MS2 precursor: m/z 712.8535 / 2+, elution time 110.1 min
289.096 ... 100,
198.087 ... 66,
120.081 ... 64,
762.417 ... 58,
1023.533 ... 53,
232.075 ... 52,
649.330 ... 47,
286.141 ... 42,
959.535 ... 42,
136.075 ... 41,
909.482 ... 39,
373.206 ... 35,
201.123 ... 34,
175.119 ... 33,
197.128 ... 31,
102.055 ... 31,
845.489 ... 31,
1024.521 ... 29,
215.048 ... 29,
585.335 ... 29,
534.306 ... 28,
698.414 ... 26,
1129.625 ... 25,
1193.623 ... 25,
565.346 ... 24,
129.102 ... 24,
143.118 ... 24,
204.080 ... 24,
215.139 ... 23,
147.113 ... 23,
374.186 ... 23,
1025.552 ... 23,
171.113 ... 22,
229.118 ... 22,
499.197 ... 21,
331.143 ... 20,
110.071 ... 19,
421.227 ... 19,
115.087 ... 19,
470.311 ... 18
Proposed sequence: AC(cam)GLNFIDLM(ox)VR (99%)
Mods: carbamidomethylation on C2 and oxidation on M10; Elemental formula: C61H101N17O18S2; Calculated mass: 1423.6952 Da; Mass error: -1.9 ppm; Matched intensity: 65%; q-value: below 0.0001; Measured neutral mass: 1423.692 Da; Order not fixed by the main ion series: A1-C2, M10-V11
Fragment assignments:
289.096 ... 100 b3,
198.087 ... 66 unknown,
120.081 ... 64 immonium F,
762.417 ... 58 y6,
1023.533 ... 53 y8,
232.075 ... 52 b2,
649.330 ... 47 y5,
286.141 ... 42 unknown,
959.535 ... 42 y8-CH4SO,
136.075 ... 41 unknown,
909.482 ... 39 y7,
373.206 ... 35 y6-NH3++,
201.123 ... 34 int. ID-CO,
175.119 ... 33 y1,
197.128 ... 31 unknown,
102.055 ... 31 unknown,
845.489 ... 31 y7-CH4SO,
1024.521 ... 29 unknown,
215.048 ... 29 unknown,
585.335 ... 29 y5-CH4SO,
534.306 ... 28 y4,
698.414 ... 26 y6-CH4SO,
1129.625 ... 25 unknown,
1193.623 ... 25 y10,
565.346 ... 24 unknown,
129.102 ... 24 unknown,
143.118 ... 24 int. GL-CO,
204.080 ... 24 a2,
215.139 ... 23 unknown,
147.113 ... 23 unknown,
374.186 ... 23 unknown,
1025.552 ... 23 unknown,
171.113 ... 22 int. GL,
229.118 ... 22 int. ID,
499.197 ... 21 b5-NH3,
331.143 ... 20 int. C(cam)GL,
110.071 ... 19 unknown,
421.227 ... 19 y3,
115.087 ... 19 unknown,
470.311 ... 18 y4-CH4SO

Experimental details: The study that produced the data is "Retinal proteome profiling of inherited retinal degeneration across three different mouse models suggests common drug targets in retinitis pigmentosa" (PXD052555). Source species: Mus musculus. Experimental condition: material: retina; genotype: Pde6b rd10 homozygous; health: retinitis pigmentosa model; time: postnatal day 38; setting: dark rearing to postnatal day 28, then cyclic light rearing for 9 days; sex: female. Cleavage enzyme: trypsin. Instrument = Q Exactive; fragmentation = HCD.